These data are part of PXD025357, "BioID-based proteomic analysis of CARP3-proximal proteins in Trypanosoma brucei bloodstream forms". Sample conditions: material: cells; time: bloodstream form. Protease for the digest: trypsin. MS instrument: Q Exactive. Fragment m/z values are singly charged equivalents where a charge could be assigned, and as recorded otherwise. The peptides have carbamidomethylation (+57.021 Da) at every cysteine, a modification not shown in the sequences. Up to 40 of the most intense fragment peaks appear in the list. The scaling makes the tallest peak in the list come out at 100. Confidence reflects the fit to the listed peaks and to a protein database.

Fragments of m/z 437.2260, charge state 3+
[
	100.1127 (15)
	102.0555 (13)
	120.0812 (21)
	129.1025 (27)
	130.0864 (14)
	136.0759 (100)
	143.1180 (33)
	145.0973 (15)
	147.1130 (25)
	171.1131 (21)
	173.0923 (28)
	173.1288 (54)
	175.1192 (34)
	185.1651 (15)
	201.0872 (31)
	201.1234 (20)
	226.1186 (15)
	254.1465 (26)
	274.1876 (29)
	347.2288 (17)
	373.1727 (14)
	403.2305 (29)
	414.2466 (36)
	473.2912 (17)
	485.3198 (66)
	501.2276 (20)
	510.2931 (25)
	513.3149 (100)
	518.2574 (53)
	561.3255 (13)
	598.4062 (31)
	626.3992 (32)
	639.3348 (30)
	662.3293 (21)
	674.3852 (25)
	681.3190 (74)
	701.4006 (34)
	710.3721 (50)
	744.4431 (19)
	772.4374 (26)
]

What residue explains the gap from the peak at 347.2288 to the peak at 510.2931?
Delta = 163.0643; match: tyrosine (Y) (residue mass 163.0633).

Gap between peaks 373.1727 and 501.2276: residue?
The peaks are 128.0549 apart, matching glutamine (Q) with residue mass 128.0586.

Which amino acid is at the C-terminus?
Lysine, i.e. K.

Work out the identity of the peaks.
147.11  y1 +K
347.23  y3 +TV
510.29  y4 +Y
639.33  y5 +E
710.37  y6 +A
173.09  b2 +AT
373.17  b4 +AE
501.23  b5 +Q
129.10  y1-H2O
130.09  y1-NH3
226.12  b3-H2O
145.10  a2
102.06  immonium E
136.08  immonium Y

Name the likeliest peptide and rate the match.
ATAEQVAEYTVK
Reliability: 99%

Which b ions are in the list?
b2, b4 and b5.

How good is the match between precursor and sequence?
Using the theoretical m/z of 437.2260, one obtains an error of 0.0 ppm.

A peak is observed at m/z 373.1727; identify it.
The m/z 373.1727 peak is b4, meaning the first 4 residues (ATAE), charge 1+.